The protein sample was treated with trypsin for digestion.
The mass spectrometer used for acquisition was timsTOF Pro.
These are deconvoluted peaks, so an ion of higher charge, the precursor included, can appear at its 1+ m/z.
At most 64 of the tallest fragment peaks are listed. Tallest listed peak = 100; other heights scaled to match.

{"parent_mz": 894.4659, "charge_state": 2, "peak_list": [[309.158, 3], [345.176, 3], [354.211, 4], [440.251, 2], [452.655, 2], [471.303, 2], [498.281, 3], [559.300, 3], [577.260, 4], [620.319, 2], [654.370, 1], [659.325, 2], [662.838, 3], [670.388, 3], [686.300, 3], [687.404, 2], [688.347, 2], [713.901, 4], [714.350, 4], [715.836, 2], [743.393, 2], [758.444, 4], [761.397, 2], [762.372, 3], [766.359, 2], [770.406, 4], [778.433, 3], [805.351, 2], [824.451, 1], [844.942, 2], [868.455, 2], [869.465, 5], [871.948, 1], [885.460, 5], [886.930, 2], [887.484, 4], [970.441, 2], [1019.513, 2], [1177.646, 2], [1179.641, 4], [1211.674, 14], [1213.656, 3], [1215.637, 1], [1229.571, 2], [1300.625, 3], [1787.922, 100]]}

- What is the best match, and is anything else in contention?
  TMESKPVQEAPTQITK
Estimated probability: 0.99

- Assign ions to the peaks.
  345.176 (int ESK) | 440.251 (int PTQI) | 577.260 (b5) | 670.388 (y12++) | 687.404 (y6) | 713.901 (y13++) | 714.350 (b13++) | 758.444 (y7) | 762.372 (b14-NH3++) | 778.433 (y14++) | 869.465 (y8-H2O) | 885.460 (parent-H2O++) | 887.484 (y8) | 1211.674 (y11) | 1787.922 (parent)